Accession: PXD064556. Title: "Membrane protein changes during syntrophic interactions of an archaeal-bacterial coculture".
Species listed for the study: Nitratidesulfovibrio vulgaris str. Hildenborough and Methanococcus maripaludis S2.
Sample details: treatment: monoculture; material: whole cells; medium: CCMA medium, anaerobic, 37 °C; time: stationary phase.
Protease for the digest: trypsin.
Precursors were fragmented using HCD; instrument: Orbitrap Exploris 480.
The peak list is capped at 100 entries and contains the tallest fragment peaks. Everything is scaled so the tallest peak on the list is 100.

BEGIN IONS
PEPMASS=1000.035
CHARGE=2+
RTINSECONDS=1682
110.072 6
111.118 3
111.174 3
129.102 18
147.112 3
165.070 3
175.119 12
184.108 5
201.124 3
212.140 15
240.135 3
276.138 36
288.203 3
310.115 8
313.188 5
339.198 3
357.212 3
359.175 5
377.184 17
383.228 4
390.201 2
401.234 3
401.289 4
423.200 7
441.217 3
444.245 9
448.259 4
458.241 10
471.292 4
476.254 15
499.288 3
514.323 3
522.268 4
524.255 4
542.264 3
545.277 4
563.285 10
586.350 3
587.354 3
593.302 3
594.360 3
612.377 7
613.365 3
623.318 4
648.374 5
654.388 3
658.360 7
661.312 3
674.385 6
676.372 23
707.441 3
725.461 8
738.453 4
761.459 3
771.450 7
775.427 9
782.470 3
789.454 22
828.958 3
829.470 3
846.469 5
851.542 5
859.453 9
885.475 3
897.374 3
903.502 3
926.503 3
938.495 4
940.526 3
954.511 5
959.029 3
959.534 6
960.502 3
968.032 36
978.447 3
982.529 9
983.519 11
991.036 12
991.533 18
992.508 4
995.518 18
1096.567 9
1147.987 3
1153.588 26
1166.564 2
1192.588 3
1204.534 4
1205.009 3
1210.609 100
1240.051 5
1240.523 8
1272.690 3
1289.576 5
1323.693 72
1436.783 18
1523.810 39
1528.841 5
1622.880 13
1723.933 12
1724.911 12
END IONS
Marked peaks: 175.119 y1 +R | 288.203 y2 +L | 401.289 y3 +L | 674.385 y6 +GSE | 775.427 y7 +T | 938.495 y8 +Y | 995.518 y9 +G | 1096.567 y10 +T | 1153.588 y11 +G | 1210.609 y12 +G | 1323.693 y13 +I | 1436.783 y14 +I | 1523.810 y15 +S | 1622.880 y16 +V | 1723.933 y17 +T | 276.138 b2 +M[Oxidation]K | 377.184 b3 +T | 476.254 b4 +V | 563.285 b5 +S | 676.372 b6 +I | 789.454 b7 +I | 846.469 b8 +G | 903.502 b9 +G | 1192.588 y12-H2O | 212.140 b2-CH4SO | 313.188 b3-CH4SO | 359.175 b3-H2O | 458.241 b4-H2O | 499.288 b5-CH4SO | 545.277 b5-H2O | 612.377 b6-CH4SO | 658.360 b6-H2O | 725.461 b7-CH4SO | 771.450 b7-H2O | 448.259 a4 | 648.374 a6 | 761.459 a7 | 968.032 prec-CH4SO^2 | 991.036 prec-H2O^2 | 201.124 int(TV) | 991.533 prec-H2O^2 M+1
Leading candidate: M[Oxidation]KTVSIIGGTGYTGSELLR
How sure: very high, 99%
Modified residues: oxidation on M1
Matched intensity: 71%
Species: Methanococcus maripaludis
Observed mass: 1998.055 Da
Stretches of unproven order: M1-K2, G14-E16